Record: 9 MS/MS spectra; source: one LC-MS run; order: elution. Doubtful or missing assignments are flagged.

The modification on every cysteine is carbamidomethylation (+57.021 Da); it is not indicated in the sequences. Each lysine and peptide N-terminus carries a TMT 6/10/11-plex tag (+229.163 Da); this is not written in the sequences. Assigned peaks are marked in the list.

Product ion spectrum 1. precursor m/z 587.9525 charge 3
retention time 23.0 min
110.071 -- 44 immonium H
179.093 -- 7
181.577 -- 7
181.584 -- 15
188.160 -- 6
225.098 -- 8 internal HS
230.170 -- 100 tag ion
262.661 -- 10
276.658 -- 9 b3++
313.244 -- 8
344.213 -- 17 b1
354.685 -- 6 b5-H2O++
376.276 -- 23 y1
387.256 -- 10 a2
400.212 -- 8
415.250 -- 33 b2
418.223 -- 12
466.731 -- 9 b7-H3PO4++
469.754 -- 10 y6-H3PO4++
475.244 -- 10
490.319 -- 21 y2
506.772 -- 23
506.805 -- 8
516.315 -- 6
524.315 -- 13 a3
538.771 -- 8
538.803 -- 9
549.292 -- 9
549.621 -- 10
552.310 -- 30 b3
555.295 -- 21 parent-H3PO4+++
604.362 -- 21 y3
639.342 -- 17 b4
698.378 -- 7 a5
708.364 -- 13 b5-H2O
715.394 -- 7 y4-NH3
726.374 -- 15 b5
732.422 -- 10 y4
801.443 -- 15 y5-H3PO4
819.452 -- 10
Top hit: NAHSSHS[Phospho]QNNK
Estimated confidence: 85%
Other contenders: NAHSS[Phospho]HSQNNK - 15%
Positional isomers that this scan does not fully resolve.
Backbone bonds with an ion: 9 of 10

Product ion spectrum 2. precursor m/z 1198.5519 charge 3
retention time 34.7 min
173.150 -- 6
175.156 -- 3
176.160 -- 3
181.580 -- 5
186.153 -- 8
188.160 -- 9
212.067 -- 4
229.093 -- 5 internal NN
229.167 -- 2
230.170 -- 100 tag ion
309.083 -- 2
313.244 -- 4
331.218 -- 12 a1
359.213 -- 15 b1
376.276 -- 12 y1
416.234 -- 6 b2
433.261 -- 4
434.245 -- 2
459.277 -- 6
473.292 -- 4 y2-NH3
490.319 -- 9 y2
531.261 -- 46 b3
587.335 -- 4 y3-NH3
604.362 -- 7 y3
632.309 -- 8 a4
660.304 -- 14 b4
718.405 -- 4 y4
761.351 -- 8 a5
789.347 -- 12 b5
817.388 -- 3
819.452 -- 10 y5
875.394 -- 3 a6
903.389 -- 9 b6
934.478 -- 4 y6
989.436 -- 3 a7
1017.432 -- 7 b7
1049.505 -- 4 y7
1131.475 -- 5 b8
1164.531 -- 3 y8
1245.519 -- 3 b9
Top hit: EGDEENNNNNNNEEINKDDDTNNNK
Estimated confidence: 99%
Backbone bonds with an ion: 17 of 24

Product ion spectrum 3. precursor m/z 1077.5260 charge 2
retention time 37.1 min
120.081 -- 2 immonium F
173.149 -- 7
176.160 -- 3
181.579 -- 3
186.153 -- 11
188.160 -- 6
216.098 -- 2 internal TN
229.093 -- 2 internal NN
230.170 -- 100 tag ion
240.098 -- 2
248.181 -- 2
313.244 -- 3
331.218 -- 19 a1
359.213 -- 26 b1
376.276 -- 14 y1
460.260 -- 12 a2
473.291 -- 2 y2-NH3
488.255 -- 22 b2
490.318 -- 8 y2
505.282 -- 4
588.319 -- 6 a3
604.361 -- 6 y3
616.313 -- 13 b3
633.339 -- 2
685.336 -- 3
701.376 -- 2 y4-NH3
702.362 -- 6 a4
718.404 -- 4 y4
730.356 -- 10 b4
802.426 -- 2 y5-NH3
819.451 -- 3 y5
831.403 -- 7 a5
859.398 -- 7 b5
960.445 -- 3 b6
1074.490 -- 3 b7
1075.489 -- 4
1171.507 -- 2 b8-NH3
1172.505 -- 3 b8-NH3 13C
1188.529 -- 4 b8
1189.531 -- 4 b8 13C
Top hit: EEQNETNNFTNNNK
Estimated confidence: 99%
Backbone bonds with an ion: 13 of 13

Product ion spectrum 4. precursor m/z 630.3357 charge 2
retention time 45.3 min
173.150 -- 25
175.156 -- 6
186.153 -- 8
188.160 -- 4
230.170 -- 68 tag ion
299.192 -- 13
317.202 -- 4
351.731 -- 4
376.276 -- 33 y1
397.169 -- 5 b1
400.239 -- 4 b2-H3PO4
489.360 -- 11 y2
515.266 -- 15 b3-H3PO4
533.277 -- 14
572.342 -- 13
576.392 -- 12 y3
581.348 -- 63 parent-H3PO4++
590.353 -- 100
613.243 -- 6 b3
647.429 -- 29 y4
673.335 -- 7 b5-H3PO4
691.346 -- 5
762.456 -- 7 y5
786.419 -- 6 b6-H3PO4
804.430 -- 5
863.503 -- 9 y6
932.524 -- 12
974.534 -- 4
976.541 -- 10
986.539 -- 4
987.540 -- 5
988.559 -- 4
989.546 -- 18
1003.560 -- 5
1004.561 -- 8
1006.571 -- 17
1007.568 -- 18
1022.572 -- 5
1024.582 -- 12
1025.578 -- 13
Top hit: S[Phospho]TDASLK
Estimated confidence: 99%
Backbone bonds with an ion: 6 of 6

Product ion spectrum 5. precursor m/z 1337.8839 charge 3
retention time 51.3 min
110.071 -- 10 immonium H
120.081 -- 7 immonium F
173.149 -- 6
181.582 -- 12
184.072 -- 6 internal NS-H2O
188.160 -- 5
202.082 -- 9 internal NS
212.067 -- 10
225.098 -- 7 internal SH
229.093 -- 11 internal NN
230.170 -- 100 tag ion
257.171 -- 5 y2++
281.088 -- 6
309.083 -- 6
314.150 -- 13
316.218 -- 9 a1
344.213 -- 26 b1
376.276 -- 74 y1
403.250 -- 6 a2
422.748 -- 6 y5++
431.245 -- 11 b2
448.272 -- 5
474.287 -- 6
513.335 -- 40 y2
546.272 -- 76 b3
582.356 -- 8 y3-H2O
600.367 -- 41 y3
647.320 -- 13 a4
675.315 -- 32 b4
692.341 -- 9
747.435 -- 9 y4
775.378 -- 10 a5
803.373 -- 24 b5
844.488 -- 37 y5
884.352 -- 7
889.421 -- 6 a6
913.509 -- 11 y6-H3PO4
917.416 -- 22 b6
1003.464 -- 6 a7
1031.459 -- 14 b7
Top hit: NSDEQNNSNNNNNNSSSSNFCSNNNS[Phospho]PFSHK
Estimated confidence: 80%

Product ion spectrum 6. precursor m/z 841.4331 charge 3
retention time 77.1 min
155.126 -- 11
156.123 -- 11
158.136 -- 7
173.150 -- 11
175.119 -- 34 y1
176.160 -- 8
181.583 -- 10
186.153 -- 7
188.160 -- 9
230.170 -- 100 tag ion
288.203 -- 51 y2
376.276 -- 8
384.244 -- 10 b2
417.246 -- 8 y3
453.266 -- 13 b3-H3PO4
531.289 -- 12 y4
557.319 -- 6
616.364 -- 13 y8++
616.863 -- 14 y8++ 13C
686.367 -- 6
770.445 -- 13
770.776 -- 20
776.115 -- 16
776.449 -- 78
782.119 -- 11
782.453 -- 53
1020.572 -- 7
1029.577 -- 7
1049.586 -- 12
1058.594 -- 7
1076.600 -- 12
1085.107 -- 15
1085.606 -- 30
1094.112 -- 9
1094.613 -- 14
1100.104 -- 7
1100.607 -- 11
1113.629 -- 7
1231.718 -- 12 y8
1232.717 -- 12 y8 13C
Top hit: PGS[Phospho]TKS[Phospho]DTKLENEIR
Estimated confidence: 55%
Other contenders: PGS[Phospho]T[Phospho]KSDTKLENEIR - 35%
Positional isomers that this scan does not fully resolve.

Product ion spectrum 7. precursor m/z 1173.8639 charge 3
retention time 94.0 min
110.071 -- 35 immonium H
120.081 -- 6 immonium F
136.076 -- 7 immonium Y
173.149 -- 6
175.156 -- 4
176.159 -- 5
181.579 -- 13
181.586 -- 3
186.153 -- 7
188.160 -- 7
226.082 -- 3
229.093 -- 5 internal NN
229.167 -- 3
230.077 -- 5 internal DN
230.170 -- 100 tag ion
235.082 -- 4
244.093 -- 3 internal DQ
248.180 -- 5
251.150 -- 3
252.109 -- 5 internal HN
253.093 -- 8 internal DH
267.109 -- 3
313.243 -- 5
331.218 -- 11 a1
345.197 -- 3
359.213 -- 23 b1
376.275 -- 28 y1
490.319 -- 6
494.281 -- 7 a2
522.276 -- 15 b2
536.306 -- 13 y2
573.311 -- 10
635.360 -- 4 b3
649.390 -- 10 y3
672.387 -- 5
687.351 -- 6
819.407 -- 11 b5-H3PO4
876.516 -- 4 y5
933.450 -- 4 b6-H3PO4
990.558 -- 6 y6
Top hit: EYIS[Phospho]DNQTNFNNDQEGVDHNNLLCK
Estimated confidence: 85%
Other contenders: EYISDNQT[Phospho]NFNNDQEGVDHNNLLCK - 5%
Positional isomers that this scan does not fully resolve.
Backbone bonds with an ion: 8 of 24

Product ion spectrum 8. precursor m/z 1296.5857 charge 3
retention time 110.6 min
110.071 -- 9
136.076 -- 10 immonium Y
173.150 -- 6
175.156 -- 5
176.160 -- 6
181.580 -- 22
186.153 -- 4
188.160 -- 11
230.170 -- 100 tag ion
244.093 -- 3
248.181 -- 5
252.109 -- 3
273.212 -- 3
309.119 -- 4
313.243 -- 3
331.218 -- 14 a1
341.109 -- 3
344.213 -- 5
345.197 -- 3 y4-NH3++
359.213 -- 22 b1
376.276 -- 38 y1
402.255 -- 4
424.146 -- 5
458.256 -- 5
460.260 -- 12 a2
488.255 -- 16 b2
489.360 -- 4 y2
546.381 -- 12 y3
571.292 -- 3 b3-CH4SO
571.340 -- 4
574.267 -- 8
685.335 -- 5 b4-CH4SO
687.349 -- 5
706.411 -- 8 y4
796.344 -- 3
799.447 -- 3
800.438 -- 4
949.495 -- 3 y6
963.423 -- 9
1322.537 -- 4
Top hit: EEM[Oxidation]NY[Phospho]DENDNRYILLESQDIENECGLK
Estimated confidence: 55%
Other contenders: EEM[Oxidation]NYDENDNRYILLES[Phospho]QDIENECGLK - 20%; EEM[Oxidation]NYDENDNRY[Phospho]ILLESQDIENECGLK - 15%
Positional isomers that this scan does not fully resolve.

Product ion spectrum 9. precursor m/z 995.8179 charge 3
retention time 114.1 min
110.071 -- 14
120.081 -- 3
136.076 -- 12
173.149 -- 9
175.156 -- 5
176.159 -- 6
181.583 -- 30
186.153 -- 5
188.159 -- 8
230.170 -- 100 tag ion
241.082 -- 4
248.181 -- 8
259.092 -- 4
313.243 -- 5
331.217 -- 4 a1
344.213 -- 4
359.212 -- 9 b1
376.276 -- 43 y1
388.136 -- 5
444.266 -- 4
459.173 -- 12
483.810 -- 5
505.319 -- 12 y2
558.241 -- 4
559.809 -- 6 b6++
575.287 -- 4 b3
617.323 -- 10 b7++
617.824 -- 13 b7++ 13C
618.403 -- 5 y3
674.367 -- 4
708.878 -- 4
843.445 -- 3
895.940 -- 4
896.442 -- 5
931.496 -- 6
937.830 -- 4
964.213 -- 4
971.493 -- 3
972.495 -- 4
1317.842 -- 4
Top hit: ETDKADDISVCDT[Phospho]IS[Phospho]VIEK
Estimated confidence: 35%
Other contenders: ETDKADDIS[Phospho]VCDTIS[Phospho]VIEK - 30%; ETDKADDIS[Phospho]VCDT[Phospho]ISVIEK - 20%
Positional isomers that this scan does not fully resolve.

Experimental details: The biological source of the sample is Plasmodium falciparum 3D7. The sample: strain: 3D7 DiCre PP7-HA:loxP; material: schizonts (saponin-lysed parasite pellet); medium: RPMI 1640 with Albumax II in human erythrocytes; extract: SMOAC phosphopeptide enrichment, basic reversed-phase fractionation; tmt channels: vehicle (DMSO) vs rapamycin-induced PP7 disruption, 5 each; fraction: fraction 4. Enzyme used for proteolysis: trypsin. Instrument: Orbitrap Eclipse (fragmentation by HCD).